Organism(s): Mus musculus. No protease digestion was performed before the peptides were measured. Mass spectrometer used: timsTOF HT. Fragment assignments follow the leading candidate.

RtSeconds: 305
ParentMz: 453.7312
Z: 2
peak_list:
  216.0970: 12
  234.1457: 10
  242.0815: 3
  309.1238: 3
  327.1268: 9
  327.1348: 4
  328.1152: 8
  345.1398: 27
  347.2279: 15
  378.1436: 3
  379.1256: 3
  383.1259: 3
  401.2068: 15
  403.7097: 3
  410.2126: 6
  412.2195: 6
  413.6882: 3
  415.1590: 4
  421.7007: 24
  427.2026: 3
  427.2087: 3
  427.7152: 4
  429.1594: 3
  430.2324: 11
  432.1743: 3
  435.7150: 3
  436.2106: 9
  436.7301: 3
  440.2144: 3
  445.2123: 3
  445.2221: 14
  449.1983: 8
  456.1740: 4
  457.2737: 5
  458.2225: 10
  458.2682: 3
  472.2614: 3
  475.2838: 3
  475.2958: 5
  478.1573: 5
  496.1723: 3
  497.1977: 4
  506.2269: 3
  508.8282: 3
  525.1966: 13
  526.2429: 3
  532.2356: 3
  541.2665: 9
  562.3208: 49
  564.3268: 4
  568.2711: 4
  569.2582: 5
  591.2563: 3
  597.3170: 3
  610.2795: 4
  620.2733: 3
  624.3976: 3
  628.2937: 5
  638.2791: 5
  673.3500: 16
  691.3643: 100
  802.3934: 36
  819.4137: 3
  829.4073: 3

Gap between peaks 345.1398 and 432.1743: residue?
That is a gap of 87.0345, so it matches serine (S) (residue mass 87.0320).

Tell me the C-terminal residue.
The residue is serine (S).

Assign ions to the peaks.
234.1457: y2 +KS
347.2279: y3 +I
475.2838: y4 +Q
562.3208: y5 +S
691.3643: y6 +E
819.4137: y7 +Q
410.2126: y7 2+
216.0970: b2 +SQ
345.1398: b3 +E
432.1743: b4 +S
401.2068: b7 2+ +QIK
457.2737: y4-H2O
458.2682: y4-NH3
673.3500: y6-H2O
802.3934: y7-NH3
327.1268: b3-H2O
328.1152: b3-NH3
445.2123: precursor-NH3 2+
458.2225: int(ESQI)

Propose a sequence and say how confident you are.
SQESQIKS
Conf.: very high

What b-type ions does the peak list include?
b2, b3, b4 and b7.

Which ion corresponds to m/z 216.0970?
mz=216.0970; ion=b2; description=the first 2 residues (SQ), charge 1+

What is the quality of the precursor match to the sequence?
Theory gives m/z 453.7300; the error is then +2.7 ppm.